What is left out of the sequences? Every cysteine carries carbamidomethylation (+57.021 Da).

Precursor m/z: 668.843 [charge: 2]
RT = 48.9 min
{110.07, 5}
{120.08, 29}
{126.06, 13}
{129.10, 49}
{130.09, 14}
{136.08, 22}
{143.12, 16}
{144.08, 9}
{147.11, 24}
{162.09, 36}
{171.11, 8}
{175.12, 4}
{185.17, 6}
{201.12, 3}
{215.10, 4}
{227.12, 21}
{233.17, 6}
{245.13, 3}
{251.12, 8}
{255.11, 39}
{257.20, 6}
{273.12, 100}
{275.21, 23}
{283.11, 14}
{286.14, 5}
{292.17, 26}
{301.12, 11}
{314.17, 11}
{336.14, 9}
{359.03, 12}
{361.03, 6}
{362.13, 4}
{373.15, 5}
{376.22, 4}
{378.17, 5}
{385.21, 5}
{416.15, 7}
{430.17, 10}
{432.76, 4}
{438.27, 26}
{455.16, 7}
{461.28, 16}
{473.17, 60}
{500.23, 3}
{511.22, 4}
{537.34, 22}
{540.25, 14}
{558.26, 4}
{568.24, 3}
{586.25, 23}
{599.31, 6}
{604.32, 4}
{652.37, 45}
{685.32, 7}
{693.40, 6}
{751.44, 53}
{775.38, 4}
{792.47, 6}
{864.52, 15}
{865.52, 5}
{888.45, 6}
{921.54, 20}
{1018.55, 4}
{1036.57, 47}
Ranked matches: {"MFGILTEHFGGK": "very likely"}
Bond coverage: 4 of 11
Observed mass: 1335.671 Da
Order not shown by the fragments: M1-G3, T6-G11
Ion assignments: 147.11 y1, 775.38 y7, 888.45 y8, 336.14 b3, 129.10 y1-H2O, 130.09 y1-NH3, 251.12 a2, 110.07 immonium H, 120.08 immonium F

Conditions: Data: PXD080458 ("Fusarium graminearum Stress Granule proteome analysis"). Organism(s): Fusarium graminearum. Sample conditions: extract: stress granule-enriched fraction. The enzyme used for digestion was trypsin. Which instrument? Q Exactive.